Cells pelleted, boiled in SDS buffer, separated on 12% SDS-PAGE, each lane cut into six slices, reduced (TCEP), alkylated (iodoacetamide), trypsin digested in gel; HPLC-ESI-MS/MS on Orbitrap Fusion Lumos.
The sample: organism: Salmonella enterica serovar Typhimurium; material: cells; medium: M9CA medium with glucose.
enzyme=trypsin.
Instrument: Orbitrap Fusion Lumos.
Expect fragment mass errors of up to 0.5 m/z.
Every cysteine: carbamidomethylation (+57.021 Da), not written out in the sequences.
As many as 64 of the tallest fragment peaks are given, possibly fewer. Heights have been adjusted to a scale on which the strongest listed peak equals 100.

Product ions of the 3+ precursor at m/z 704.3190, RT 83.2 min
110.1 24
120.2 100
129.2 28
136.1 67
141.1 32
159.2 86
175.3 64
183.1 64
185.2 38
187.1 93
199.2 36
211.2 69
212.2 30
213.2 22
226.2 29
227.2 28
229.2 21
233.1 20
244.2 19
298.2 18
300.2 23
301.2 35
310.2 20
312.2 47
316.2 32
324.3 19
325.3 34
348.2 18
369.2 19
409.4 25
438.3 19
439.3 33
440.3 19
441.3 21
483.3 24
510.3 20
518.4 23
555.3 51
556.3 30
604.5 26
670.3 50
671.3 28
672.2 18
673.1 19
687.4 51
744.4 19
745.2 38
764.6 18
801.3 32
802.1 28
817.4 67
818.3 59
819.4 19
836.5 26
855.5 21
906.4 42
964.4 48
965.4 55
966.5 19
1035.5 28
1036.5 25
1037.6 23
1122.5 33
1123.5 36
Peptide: GENPLIDSYSAFFDNEHR, probability 0.99
Modified residues: none | Error: -1.9 ppm | Cleavages seen: 13 of 17
Interpreted peaks: 110.1 H immonium; 120.2 F immonium; 136.1 Y immonium; 159.2 a2; 175.3 y1; 187.1 b2; 301.2 b3; 312.2 y2; 409.4 y6²⁺; 441.3 y3; 518.4 y8²⁺; 555.3 y4; 604.5 y15³⁺; 670.3 y5; 671.3 y5 13C; 744.4 y12²⁺; 801.3 y13²⁺; 817.4 y6; 964.4 y7; 1035.5 y8; 1122.5 y9